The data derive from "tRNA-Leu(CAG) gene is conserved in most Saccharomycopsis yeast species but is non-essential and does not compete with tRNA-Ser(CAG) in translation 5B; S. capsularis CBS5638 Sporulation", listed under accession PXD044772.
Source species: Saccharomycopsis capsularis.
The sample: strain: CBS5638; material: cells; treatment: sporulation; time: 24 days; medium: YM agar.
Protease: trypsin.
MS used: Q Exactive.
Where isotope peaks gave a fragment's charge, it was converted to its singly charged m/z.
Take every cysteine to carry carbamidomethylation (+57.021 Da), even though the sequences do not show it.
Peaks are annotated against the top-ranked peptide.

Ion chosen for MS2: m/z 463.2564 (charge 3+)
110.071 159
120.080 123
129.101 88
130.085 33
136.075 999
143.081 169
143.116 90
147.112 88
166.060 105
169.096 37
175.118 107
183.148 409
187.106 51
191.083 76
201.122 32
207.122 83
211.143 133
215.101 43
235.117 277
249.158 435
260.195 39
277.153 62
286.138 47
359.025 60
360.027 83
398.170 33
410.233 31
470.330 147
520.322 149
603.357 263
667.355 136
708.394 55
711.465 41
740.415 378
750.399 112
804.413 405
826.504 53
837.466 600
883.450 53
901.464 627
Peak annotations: 175.118 y1+ | 520.322 y4+ | 667.355 y5+ | 804.413 y6+ | 901.464 y7+ | 277.153 b2+ | 603.357 y5-CH4SO+ | 740.415 y6-CH4SO+ | 837.466 y7-CH4SO+ | 249.158 a2+ | 183.148 internal-PL-CO | 207.122 internal-PH-CO | 211.143 internal-PL | 235.117 internal-PH | 110.071 imm(H) | 120.080 imm(F) | 136.075 imm(Y)
Hits:
* IYPLPHM[Oxidation]FVVR, probability 0.99
Mods: oxidation on M7; Chemical formula: C67H102N16O14S; Share of listed intensity explained: 77%; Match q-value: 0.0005